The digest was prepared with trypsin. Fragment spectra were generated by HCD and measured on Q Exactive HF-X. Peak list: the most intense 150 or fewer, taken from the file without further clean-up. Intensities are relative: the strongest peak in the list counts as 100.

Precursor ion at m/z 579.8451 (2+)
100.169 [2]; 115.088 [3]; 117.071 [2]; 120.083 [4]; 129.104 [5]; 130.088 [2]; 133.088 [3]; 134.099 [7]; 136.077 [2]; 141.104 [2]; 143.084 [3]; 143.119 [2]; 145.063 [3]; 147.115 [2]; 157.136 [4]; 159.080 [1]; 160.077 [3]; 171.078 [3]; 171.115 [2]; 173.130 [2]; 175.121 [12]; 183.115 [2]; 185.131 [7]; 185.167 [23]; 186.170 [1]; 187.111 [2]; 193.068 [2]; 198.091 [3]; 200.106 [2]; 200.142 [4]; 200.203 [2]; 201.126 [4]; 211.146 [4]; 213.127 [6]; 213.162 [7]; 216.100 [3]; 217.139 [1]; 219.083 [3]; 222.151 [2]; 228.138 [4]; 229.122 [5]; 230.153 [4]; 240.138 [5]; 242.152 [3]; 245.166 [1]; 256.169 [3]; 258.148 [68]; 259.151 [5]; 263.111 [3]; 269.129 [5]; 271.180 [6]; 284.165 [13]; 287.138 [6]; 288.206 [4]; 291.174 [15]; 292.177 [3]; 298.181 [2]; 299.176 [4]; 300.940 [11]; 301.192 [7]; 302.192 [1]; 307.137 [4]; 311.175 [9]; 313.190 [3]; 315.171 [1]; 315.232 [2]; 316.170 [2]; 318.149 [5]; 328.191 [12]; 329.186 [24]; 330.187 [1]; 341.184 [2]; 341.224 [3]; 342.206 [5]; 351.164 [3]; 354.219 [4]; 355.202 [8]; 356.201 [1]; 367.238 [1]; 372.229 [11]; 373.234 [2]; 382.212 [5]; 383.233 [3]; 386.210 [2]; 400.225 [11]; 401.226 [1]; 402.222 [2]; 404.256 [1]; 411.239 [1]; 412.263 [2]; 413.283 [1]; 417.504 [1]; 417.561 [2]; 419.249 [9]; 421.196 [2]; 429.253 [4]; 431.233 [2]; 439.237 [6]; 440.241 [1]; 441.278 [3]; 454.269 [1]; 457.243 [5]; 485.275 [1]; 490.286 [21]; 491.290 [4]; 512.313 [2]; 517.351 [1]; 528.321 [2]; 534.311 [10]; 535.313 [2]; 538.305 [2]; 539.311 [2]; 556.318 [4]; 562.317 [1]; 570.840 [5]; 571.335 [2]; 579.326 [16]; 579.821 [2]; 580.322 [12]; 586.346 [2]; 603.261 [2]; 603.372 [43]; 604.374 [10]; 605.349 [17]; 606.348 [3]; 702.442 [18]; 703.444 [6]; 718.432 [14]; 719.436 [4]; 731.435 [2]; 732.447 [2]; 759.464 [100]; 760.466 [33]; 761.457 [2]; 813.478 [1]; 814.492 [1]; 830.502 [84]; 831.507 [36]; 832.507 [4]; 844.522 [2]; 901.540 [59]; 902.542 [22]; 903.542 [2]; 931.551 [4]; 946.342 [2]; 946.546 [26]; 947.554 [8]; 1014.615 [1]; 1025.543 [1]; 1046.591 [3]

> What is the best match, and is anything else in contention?
SGLAAGVLAMIR - 99%

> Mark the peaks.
{"175.12": "y1", "288.21": "y2", "419.25": "y3", "490.29": "y4", "603.37": "y5", "702.44": "y6", "759.46": "y7", "830.50": "y8", "901.54": "y9", "145.06": "b2", "258.15": "b3", "329.19": "b4", "400.23": "b5", "457.24": "b6", "556.32": "b7", "271.18": "y2-NH3", "402.22": "y3-NH3", "586.35": "y5-NH3", "813.48": "y8-NH3", "240.14": "b3-H2O", "311.18": "b4-H2O", "382.21": "b5-H2O", "439.24": "b6-H2O", "538.31": "b7-H2O", "230.15": "a3", "301.19": "a4", "372.23": "a5", "429.25": "a6", "528.32": "a7", "570.84": "parent-H2O^2", "115.09": "internal AA-CO", "143.08": "internal AA", "143.12": "internal GL-CO", "157.14": "internal LA-CO", "171.12": "internal GL", "185.13": "internal LA", "185.17": "internal VL-CO", "200.11": "internal AAG", "213.16": "internal VL", "228.14": "internal AGV", "242.15": "internal GLA", "256.17": "internal LAA", "299.18": "internal AAGV", "313.19": "internal GLAA", "341.22": "internal AGVL", "186.17": "internal VL-CO isotope", "259.15": "b3 isotope", "302.19": "a4 isotope", "330.19": "b4 isotope", "373.23": "a5 isotope", "401.23": "b5 isotope", "440.24": "b6-H2O isotope", "491.29": "y4 isotope", "539.31": "b7-H2O isotope", "604.37": "y5 isotope", "703.44": "y6 isotope", "760.47": "y7 isotope", "831.51": "y8 isotope", "832.51": "y8 2nd isotope", "902.54": "y9 isotope", "903.54": "y9 2nd isotope"}

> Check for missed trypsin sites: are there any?
The peptide contains none.

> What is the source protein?
ArgE/DapE family deacylase (KII88_01210, A0AB35FXL8, Leuconostoc gelidum), residues 104 to 115 (other genes whose proteins hold it: 1).

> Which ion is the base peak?
m/z 759.464 is y7: the last 7 residues (GVLAMIR), charge 1+.